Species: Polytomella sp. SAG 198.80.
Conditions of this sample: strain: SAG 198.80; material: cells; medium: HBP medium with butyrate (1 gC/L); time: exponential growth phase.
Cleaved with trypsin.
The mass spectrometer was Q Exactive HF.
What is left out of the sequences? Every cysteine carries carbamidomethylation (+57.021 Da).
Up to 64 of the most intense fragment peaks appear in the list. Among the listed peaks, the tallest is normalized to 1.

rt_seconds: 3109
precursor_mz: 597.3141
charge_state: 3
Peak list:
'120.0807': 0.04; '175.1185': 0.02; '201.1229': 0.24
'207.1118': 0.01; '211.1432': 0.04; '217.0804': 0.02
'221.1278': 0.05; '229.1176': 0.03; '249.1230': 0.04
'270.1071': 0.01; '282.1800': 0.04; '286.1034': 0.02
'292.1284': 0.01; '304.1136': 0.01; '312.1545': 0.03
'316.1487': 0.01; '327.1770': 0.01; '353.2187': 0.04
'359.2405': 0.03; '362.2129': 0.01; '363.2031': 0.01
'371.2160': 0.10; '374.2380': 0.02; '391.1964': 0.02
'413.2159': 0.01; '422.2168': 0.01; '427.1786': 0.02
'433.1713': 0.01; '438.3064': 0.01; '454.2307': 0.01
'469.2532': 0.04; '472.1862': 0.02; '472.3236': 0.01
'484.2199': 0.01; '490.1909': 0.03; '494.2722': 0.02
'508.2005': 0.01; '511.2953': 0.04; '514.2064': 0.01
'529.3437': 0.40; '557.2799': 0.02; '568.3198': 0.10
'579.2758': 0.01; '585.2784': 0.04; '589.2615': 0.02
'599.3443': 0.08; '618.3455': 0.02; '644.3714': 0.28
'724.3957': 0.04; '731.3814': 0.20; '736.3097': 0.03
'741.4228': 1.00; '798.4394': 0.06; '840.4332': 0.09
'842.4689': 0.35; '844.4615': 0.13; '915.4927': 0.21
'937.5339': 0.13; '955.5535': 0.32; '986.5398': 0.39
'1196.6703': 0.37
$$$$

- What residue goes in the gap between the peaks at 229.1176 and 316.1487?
  Between the peaks lies a gap of 87.0311, matching serine (S), for which the residue mass is 87.0320.

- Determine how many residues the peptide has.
  17 residues long.

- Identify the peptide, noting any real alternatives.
  DISESFGVLTPDGIALR
Match confidence: 99%
Could also be: -

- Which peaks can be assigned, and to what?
  175.1185 → y1
359.2405 → y3
472.3236 → y4
529.3437 → y5
644.3714 → y6
741.4228 → y7
371.2160 → y7^2
842.4689 → y8
955.5535 → y9
229.1176 → b2
316.1487 → b3
736.3097 → b7
724.3957 → y7-17
362.2129 → y7-18^2
937.5339 → y9-18
427.1786 → b4-18
201.1229 → a2
217.0804 → SE internal
270.1071 → PDG internal
286.1034 → SES-18 internal
292.1284 → SFG internal
304.1136 → SES internal
391.1964 → SFGV internal
454.2307 → PDGIA internal
120.0807 → imm F

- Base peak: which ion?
  It is y7 at m/z 741.4228: the last 7 residues (PDGIALR), charge 1+.

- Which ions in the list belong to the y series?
  y1, y3, y4, y5, y6, y7, y8 and y9.

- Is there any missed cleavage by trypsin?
  No, none.

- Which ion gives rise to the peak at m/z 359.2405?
  Ion: y3. m/z: 359.2405. Corresponds to the last 3 residues (ALR), charge 1+.